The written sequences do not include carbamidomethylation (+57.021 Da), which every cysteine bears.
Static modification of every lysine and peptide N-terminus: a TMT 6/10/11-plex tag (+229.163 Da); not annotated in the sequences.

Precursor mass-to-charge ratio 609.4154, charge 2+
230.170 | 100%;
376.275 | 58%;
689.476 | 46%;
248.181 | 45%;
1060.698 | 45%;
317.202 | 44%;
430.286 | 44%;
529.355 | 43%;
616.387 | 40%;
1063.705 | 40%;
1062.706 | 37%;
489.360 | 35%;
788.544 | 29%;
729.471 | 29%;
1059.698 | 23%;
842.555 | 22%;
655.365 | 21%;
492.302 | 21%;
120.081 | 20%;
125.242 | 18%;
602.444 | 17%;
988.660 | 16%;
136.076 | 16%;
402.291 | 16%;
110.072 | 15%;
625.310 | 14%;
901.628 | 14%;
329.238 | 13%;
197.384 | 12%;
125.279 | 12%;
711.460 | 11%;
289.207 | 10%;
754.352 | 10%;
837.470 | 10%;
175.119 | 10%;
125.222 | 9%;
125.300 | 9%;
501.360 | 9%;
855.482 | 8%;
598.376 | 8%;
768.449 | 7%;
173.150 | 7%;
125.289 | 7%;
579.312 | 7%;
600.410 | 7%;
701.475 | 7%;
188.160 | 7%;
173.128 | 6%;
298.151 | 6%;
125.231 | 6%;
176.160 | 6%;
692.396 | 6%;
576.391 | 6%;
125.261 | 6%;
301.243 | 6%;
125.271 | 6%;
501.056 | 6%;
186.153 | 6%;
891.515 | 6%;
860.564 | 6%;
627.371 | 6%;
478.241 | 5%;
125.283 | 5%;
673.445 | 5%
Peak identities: 376.275 = y1 | 489.360 = y2 | 602.444 = y3 | 689.476 = y4 | 788.544 = y5 | 901.628 = y6 | 317.202 = b1 | 430.286 = b2 | 529.355 = b3 | 616.387 = b4 | 729.471 = b5 | 842.555 = b6 | 598.376 = b4-H2O | 711.460 = b5-H2O | 289.207 = a1 | 402.291 = a2 | 501.360 = a3 | 701.475 = a5 | 600.410 = parent-H2O++ | 230.170 = tag ion
Interpretation: SLVSLLK
Est. probability: 99%
Modifications: only the fixed ones; Chemical formula: C51[13C]8H106N10[15N]2O14; Mass error: +0.2 ppm; Share of listed intensity explained: 51%; From protein: Alanyl-transfer RNA synthetases family profile domain-containing protein (aarsd1, A0A8C5B5K7); Residues: 258-264; Organism: Gadus morhua; Observed mass: 1216.816 Da; Order not fixed by the main ion series: none

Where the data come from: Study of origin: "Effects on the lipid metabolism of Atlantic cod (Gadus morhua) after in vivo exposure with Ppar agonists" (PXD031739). Material from Gadus morhua was analysed. The sample: material: liver. Enzymatic digestion was performed using trypsin. Instrument: Q Exactive, HCD.